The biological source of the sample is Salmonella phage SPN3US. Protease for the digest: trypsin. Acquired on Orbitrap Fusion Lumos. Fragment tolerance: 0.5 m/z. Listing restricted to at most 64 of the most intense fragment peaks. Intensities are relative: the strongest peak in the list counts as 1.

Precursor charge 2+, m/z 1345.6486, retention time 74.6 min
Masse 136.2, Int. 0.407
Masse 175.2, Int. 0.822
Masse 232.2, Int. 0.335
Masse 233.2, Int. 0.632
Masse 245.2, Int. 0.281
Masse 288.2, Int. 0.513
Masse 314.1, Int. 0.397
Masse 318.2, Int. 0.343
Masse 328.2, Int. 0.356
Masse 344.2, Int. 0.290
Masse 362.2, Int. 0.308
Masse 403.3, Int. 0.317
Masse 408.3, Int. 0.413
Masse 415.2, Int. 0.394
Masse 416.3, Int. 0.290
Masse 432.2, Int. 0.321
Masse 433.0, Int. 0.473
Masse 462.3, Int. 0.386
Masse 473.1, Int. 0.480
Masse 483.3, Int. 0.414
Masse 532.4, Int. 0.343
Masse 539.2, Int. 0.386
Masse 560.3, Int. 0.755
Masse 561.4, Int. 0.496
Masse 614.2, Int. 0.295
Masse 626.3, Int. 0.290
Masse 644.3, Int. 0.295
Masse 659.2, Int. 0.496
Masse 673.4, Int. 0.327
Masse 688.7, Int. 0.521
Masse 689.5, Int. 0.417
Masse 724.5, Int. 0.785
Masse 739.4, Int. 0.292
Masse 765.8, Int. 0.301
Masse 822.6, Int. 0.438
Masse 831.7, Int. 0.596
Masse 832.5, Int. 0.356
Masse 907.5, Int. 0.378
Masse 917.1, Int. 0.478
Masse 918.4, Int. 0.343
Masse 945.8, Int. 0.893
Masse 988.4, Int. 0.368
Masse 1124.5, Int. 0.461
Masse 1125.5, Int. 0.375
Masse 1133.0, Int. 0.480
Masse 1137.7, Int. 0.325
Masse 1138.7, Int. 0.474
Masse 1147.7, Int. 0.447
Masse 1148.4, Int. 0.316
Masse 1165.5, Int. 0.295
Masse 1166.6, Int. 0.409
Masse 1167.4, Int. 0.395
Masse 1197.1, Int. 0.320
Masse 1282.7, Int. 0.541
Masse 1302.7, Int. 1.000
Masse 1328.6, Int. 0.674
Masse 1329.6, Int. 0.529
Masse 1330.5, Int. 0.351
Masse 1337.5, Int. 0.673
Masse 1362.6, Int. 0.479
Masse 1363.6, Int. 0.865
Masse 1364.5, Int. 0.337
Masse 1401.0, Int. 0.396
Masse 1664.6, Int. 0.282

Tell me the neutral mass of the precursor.
The value is 2689.283 Da, the product of (m/z − 1.00728) and 2.

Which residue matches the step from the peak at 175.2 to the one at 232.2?
A difference of 57.0 is observed; it matches glycine (G), residue mass 57.0.

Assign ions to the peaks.
m/z 175.2: y1 +R
m/z 232.2: y2 +G
m/z 432.2: y4 +SI
m/z 560.3: y6 +GA
m/z 673.4: y7 +L
m/z 907.5: y9 +SF
m/z 1362.6: y13
m/z 314.1: b3 +EAL
m/z 644.3: b6 +LGC(cam)
m/z 1165.5: b11
m/z 1328.6: b12 +Y
m/z 626.3: b6-18
m/z 1664.6: b15-18
m/z 136.2: imm Y
m/z 1329.6: b12+i

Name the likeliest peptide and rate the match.
EALLGC(cam)ASPEHYPEQTSFLGASIGR (prob. 0.99)

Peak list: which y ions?
y1, y2, y4, y6, y7, y9 and y13.